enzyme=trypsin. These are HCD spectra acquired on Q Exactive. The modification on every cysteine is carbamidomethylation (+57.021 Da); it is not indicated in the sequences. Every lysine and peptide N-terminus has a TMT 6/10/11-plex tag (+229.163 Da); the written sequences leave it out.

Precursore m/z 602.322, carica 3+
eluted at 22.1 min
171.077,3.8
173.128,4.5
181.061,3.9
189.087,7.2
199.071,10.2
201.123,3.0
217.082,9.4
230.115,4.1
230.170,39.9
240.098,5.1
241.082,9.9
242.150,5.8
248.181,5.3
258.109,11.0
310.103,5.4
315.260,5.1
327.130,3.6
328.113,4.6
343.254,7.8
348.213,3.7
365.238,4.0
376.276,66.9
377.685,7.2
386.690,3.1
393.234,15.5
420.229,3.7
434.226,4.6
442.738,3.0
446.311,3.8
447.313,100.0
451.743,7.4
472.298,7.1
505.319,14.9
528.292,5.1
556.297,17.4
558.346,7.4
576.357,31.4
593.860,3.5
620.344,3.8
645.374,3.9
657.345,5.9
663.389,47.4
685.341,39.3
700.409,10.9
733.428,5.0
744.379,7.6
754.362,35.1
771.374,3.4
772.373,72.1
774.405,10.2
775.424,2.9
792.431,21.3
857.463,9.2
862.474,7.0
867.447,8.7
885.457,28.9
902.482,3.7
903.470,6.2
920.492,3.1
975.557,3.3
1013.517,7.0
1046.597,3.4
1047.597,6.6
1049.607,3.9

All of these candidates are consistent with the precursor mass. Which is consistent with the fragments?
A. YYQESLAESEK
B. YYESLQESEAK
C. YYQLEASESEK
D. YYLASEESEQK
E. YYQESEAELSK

The answer is B. Per candidate, the matched b and y ions number 6 for A, 12 for B, 4 for C, 3 for D and 3 for E.

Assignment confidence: 90%
Peaks accounted for: 376.276 -> y1, 447.313 -> y2, 576.357 -> y3, 663.389 -> y4, 792.431 -> y5, 920.492 -> y6, 393.234 -> b1, 556.297 -> b2, 685.341 -> b3, 772.373 -> b4, 885.457 -> b5, 1013.517 -> b6, 558.346 -> y3-H2O, 645.374 -> y4-H2O, 902.482 -> y6-H2O, 903.470 -> y6-NH3, 451.743 -> y6-H2O++, 754.362 -> b4-H2O, 867.447 -> b5-H2O, 365.238 -> a1, 657.345 -> a3, 744.379 -> a4, 857.463 -> a5, 173.128 -> int SL-CO, 189.087 -> int ES-CO, 199.071 -> int ES-H2O, 201.123 -> int SL, 217.082 -> int ES, 230.115 -> int QE-CO, 240.098 -> int QE-H2O, 242.150 -> int LQ, 258.109 -> int QE, 230.170 -> tag ion